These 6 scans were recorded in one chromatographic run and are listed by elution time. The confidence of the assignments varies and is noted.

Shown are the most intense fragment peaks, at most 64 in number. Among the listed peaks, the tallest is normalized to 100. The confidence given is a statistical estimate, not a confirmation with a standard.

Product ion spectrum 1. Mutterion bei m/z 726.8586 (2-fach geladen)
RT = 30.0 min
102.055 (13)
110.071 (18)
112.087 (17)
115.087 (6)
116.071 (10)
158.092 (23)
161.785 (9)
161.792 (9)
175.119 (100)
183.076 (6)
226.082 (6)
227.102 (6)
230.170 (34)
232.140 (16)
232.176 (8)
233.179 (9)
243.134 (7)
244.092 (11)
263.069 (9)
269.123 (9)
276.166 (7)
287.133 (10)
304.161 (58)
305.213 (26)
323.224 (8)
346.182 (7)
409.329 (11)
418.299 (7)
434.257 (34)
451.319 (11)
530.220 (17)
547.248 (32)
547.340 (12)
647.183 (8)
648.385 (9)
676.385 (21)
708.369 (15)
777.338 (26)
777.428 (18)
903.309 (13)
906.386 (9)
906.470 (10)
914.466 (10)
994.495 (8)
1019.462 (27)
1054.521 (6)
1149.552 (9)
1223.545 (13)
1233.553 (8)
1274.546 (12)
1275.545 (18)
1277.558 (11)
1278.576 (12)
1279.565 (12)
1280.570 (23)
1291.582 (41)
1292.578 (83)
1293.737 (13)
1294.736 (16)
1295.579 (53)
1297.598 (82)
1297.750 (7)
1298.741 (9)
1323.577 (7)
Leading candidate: [TMTpro]-ELETENEER, 90%
Molecular formula: C53[13C]7H98N14[15N]2O25; Theoretical neutral mass: 1451.7065 Da; Precursor error: -2.6 ppm; Cleavages seen: 7 of 8; From protein: Mitochondrial nucleoid-associated protein 1 (MTNAP1, Q9BSJ5)
Peak assignments: y1 = 175.119, y2 = 304.161, b1 = 434.257, y4 = 547.248, y8 = 1019.462, y6 = 777.338, cleaved tag = 305.213, y1-NH3 = 158.092, b3 = 676.385, b4 = 777.428, y4-NH3 = 530.220, imm R-NH3 = 112.087, imm E = 102.055, b2 = 547.340, y2-NH3 = 287.133, b5 = 906.470, y7 = 906.386, b7 = 1149.552, a3 = 648.385

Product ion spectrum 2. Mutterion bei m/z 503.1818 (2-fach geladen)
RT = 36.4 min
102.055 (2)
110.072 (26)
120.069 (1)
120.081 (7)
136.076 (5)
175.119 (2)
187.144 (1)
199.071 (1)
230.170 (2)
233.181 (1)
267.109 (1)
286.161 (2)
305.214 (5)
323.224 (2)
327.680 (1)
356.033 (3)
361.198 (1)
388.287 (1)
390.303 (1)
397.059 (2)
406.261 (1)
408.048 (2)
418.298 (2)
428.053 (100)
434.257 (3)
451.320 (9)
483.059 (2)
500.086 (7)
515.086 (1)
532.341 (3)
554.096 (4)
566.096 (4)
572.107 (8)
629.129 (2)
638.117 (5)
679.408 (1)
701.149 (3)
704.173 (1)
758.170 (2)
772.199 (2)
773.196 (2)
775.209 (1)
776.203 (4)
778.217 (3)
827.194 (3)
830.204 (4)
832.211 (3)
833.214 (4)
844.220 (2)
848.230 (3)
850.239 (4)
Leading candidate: not identified

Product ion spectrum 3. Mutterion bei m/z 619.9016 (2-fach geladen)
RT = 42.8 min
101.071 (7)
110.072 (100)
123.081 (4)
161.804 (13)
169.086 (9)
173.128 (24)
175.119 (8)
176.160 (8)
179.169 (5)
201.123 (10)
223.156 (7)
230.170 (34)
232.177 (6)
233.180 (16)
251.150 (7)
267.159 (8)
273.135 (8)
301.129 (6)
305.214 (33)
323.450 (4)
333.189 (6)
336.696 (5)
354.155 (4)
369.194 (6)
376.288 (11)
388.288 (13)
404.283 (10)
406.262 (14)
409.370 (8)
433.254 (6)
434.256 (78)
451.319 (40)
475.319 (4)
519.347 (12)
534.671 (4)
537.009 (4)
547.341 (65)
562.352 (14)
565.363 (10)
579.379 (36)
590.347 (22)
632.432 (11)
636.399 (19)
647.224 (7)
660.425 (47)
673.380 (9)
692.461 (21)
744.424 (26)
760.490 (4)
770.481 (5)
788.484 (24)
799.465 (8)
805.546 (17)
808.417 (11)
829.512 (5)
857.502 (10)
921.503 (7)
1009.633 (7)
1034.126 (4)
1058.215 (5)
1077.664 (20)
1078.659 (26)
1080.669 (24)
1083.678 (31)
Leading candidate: no confident match

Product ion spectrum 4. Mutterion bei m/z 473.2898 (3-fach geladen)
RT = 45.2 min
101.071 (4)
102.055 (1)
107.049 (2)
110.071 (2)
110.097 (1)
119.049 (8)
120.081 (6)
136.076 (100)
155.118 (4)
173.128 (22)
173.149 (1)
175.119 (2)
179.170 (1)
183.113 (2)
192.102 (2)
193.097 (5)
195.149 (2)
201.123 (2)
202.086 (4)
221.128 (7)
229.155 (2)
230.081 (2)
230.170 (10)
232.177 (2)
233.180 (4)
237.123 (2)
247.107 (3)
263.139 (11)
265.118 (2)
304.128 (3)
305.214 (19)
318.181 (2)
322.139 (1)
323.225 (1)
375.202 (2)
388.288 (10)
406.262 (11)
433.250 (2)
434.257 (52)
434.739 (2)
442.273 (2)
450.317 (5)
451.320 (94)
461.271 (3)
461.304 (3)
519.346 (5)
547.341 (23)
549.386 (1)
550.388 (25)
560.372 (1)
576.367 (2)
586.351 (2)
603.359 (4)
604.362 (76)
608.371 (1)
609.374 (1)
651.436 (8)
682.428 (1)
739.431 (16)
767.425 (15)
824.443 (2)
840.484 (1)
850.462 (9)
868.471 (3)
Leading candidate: [TMTpro]-ELGYTVK[TMTpro], 99%
Molecular formula: C53[13C]14H110N10[15N]4O18; Theoretical neutral mass: 1416.8474 Da; Precursor error: +0.1 ppm; Cleavages seen: 6 of 6; From protein: Alpha-2-macroglobulin receptor-associated protein (LRPAP1, P30533)
Peak assignments: imm Y = 136.076, y1 = 451.320, b3 = 604.362, b1 = 434.257, y2 = 550.388, b2 = 547.341, int TV-CO = 173.128, cleaved tag = 305.214, a4 = 739.431, b4 = 767.425, a1 = 406.262, b5-H2O = 850.462, y3 = 651.436, a2 = 519.346, int GYT-H2O = 304.128, int YT-H2O = 247.107, b5 = 868.471, b3-H2O = 586.351, int YT = 265.118, a3 = 576.367, int TV-H2O = 183.113, int YT-CO = 237.123, int TV = 201.123, int GYT = 322.139, imm E = 102.055

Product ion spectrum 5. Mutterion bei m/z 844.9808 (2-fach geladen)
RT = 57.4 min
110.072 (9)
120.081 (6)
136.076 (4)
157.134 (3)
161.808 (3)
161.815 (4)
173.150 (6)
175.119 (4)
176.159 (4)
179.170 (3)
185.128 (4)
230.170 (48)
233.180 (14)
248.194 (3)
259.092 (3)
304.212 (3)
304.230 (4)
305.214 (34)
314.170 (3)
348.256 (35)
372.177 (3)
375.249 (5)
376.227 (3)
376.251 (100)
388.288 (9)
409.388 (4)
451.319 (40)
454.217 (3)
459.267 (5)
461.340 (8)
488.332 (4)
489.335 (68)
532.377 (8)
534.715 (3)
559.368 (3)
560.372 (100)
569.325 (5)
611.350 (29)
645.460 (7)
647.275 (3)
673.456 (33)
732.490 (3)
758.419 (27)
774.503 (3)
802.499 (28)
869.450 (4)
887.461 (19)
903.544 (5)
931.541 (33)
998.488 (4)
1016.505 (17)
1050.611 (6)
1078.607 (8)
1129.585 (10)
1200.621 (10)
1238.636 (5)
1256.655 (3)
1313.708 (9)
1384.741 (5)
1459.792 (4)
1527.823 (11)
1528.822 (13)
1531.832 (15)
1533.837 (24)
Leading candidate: [TMTpro]-ALAIEEFC[Carbamidomethyl]K[TMTpro], 99%
Molecular formula: C64[13C]14H127N13[15N]4O21S; Theoretical neutral mass: 1687.9464 Da; Precursor error: +0.4 ppm; Cleavages seen: 8 of 8; From protein: Palmitoyl-protein thioesterase ABHD10, mitochondrial (ABHD10, Q9NUJ1)
Peak assignments: b3 = 560.372, b1 = 376.251, b2 = 489.335, y1 = 451.319, a1 = 348.256, cleaved tag = 305.214, b4 = 673.456, b6 = 931.541, y2 = 611.350, b5 = 802.499, y3 = 758.419, y4 = 887.461, y5 = 1016.505, y6 = 1129.585, y7 = 1200.621, y8 = 1313.708, a2 = 461.340, a3 = 532.377, b7 = 1078.607, a4 = 645.460, imm F = 120.081, a7 = 1050.611, a6 = 903.544, b8 = 1238.636, int LA = 185.128, y5-H2O = 998.488, y4-H2O = 869.450, a5 = 774.503, int EE = 259.092, int AIE = 314.170, int IEE = 372.177, int LA-CO = 157.134

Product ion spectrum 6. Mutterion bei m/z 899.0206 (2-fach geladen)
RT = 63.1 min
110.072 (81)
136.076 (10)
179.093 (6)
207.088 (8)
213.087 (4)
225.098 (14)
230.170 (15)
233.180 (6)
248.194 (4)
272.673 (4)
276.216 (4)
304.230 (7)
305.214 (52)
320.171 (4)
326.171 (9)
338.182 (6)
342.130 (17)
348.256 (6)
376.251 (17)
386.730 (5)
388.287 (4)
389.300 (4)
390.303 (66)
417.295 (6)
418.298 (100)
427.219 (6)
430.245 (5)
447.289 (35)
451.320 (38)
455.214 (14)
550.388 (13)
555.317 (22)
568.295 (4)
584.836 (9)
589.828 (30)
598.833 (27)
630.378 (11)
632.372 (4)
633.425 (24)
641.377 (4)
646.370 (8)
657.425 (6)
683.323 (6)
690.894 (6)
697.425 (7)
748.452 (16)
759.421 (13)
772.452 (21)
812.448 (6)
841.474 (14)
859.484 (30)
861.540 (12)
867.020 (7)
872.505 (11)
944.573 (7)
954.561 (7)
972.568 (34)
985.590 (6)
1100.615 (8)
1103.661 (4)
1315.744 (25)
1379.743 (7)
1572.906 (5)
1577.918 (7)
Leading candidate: [TMTpro]-IPDEIIDM[Oxidation]VK[TMTpro], 99%
Molecular formula: C68[13C]14H139N13[15N]4O24S; Theoretical neutral mass: 1796.0251 Da; Precursor error: +0.9 ppm; Cleavages seen: 8 of 9; From protein: U6 snRNA-associated Sm-like protein LSm4 (LSM4, Q9Y4Z0)
Peak assignments: b1 = 418.298, a1 = 390.303, cleaved tag = 305.214, y1 = 451.320, y9-CH4SO = 1315.744, y3-CH4SO = 633.425, int PDE = 342.130, y4-CH4SO = 748.452, int PDEI = 455.214, b4 = 759.421, y2 = 550.388, y5-CH4SO = 861.540, b3 = 630.378, b5 = 872.505, b7 = 1100.615, y3 = 697.425, prec-CH4SO++ = 867.020, y9 = 1379.743, b6 = 985.590, y4 = 812.448, int PDEIID = 683.323, int PDEII = 568.295, y7-CH4SO = 1103.661

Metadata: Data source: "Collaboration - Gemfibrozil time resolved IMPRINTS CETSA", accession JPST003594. Origin (species): Homo sapiens. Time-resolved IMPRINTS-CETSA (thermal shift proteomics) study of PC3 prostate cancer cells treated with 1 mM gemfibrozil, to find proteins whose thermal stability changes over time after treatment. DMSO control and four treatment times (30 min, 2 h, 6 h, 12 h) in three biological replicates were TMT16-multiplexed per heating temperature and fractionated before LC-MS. Recorded for this sample: strain: PC3; fraction: 12. The digestion used trypsin. Recorded with HCD fragmentation (instrument: Q Exactive).